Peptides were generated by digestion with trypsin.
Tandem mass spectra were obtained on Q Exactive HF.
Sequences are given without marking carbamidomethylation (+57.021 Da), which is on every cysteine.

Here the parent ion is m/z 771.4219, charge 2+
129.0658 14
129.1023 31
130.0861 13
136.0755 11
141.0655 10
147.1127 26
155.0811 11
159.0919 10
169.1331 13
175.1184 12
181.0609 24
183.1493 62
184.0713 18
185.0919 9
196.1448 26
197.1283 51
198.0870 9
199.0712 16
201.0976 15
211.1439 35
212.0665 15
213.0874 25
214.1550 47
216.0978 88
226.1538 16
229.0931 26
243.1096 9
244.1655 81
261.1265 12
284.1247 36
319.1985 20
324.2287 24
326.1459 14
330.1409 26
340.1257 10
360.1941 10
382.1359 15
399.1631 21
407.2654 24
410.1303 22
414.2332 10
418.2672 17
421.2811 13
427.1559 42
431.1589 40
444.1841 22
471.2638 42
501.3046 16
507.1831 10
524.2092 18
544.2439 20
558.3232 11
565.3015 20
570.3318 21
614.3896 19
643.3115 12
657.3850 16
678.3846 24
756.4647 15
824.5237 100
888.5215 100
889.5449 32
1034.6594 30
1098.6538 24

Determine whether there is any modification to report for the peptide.
Yes, specifically oxidation on M10.

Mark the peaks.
[(147.1127, "y(1)"), (319.1985, "y(3)"), (418.2672, "y(4)"), (565.3015, "y(5)"), (678.3846, "y(6)"), (888.5215, "y(8)"), (501.3046, "y(9)^2"), (1098.6538, "y(10)"), (216.0978, "b(2)"), (330.1409, "b(3)"), (444.1841, "b(4)"), (129.1023, "y(1)-H2O"), (130.0861, "y(1)-NH3"), (614.3896, "y(6)-CH4SO"), (824.5237, "y(8)-CH4SO"), (1034.6594, "y(10)-CH4SO"), (198.0870, "b(2)-H2O"), (199.0712, "b(2)-NH3"), (427.1559, "b(4)-NH3"), (524.2092, "b(5)-NH3"), (324.2287, "int(IPI)"), (326.1459, "int(NNP)"), (360.1941, "int(IM[Oxidation]V)"), (421.2811, "int(PIPI)"), (471.2638, "int(PIIM[Oxidation])"), (570.3318, "int(PIIM[Oxidation]V)")]

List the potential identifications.
- SQNNPIPIIM[Oxidation]VTAK (high, 99%)